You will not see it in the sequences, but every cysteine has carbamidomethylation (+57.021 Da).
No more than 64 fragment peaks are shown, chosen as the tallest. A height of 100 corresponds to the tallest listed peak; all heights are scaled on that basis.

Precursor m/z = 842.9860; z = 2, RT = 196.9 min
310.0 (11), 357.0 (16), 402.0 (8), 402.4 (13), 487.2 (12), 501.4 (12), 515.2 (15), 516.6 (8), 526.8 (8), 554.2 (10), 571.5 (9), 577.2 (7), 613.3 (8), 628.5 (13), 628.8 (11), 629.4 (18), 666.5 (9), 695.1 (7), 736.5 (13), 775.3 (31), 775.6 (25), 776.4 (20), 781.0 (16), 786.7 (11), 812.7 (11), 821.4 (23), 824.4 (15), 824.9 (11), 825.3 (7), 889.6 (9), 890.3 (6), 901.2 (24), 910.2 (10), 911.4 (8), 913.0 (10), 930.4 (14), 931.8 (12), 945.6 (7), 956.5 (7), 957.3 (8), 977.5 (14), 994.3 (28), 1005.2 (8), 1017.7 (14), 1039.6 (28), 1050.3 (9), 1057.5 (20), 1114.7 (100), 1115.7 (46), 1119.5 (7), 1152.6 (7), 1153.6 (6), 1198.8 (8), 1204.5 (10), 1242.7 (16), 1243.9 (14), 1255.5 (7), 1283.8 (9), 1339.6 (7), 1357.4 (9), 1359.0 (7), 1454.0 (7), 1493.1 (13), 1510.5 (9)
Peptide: ITLDQPEIFLIQVR 0.99
Mods: none
Calculated monoisotopic mass: 1683.9560 Da
Precursor mass error: +0.9 ppm
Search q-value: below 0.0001
Precursor neutral mass: 1683.957 Da
Fragment assignments:
  402.4 y3
  515.2 y4
  628.5 y5
  775.3 y6
  1017.7 y8
  1114.7 y9
  1242.7 y10
  786.7 y13++
  571.5 b5
  1057.5 b9
  1283.8 b11
  1339.6 y11-H2O
  1454.0 y12-NH3
  554.2 b5-NH3
  1039.6 b9-H2O
  1152.6 b10-H2O
  1115.7 y9 M+1

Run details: Species sampled: Escherichia coli. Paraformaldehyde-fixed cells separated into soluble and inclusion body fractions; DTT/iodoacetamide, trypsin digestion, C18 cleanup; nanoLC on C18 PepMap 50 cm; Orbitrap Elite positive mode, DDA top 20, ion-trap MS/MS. Recorded for this sample: material: cells. Protease used: trypsin. The measurements were made on LTQ Orbitrap Elite. Low-resolution MS/MS; allow 0.5 m/z on fragment masses.